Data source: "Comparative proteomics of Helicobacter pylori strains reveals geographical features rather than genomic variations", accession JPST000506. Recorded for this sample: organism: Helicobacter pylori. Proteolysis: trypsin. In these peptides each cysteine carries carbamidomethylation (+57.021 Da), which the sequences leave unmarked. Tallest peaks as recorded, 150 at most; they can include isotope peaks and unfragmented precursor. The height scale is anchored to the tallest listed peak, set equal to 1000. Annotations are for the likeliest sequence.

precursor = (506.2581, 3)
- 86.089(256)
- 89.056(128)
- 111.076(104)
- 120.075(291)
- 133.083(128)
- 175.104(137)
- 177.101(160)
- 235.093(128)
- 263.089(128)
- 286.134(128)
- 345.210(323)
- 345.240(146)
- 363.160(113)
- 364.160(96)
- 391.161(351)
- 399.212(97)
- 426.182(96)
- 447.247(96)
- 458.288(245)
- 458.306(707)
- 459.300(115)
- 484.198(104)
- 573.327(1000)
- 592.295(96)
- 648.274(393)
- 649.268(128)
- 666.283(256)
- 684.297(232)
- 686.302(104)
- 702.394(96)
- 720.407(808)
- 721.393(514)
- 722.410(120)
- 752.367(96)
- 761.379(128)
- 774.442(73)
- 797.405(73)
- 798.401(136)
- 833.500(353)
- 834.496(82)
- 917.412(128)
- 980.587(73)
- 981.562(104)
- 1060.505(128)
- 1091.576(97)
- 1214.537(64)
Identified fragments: y4+ (458.306); y5+ +D (573.327); y6+ +F (720.407); y7+ +L (833.500); b6+ (684.297); y6-H2O+ (702.394); y9-NH3+ (1091.576); b4-H2O+ (391.161); b6-H2O+ (666.283); y7+ M+1 (834.496)
Top hit: SSSFQFLFDLGLR [90%]
Error: -13.0 ppm | Source protein: Hop family outer membrane protein HopF (hopF, A0A7K1NYD2) | Protein positions: 414-426 | Organism: Helicobacter pylori | Order not fixed by the main ion series: S1-F6, L10-R13